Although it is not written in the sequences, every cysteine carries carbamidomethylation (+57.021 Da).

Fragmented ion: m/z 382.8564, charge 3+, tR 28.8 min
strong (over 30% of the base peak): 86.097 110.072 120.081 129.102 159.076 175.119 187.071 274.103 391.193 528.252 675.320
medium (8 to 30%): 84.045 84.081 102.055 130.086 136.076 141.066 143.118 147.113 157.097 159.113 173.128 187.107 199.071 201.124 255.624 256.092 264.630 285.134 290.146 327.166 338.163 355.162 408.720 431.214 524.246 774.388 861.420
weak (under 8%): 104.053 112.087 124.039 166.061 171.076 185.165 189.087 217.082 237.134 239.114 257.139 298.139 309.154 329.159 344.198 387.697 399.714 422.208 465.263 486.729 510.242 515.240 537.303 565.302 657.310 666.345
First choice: VGESVFHTDR
Probability correct: 0.99
Mods: none; Theoretical neutral mass: 1145.5465 Da; Precursor mass error: +0.7 ppm; Intensity explained: 73%; From protein: NADH dehydrogenase [ubiquinone] 1 alpha subcomplex subunit 13 (ndufa13, A0A8P4K6F6); Neutral mass: 1145.547 Da; Order not shown by the fragments: none
Explained peaks:
- 84.05: immonium E-H2O
- 102.06: immonium E
- 110.07: immonium H
- 112.09: immonium R-NH3
- 120.08: immonium F
- 129.10: a(2)+
- 157.10: b(2)+
- 159.08: internal GE-CO
- 159.11: internal SV-CO
- 175.12: y(1)+
- 187.07: internal GE
- 187.11: internal SV
- 189.09: internal ES-CO
- 199.07: internal ES-H2O
- 217.08: internal ES
- 239.11: internal HT
- 255.62: y(4)-H2O++
- 256.09: internal GES-H2O
- 257.14: internal FH-CO
- 264.63: y(4)++
- 274.10: internal GES
- 285.13: internal FH
- 290.15: y(2)+
- 329.16: y(5)-H2O++
- 338.16: y(5)++
- 355.16: b(4)-H2O+
- 387.70: y(6)++
- 391.19: y(3)+
- 422.21: y(7)-H2O++
- 431.21: y(7)++
- 486.73: b(9)++
- 510.24: y(4)-H2O+
- 515.24: y(9)-H2O++
- 524.25: y(9)++
- 528.25: y(4)+
- 657.31: y(5)-H2O+
- 675.32: y(5)+
- 774.39: y(6)+
- 861.42: y(7)+

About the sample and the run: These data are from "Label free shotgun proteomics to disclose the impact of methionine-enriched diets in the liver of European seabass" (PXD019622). The sample was taken from Dicentrarchus labrax. Digestion enzyme: trypsin. The experiment used Q Exactive as its mass spectrometer.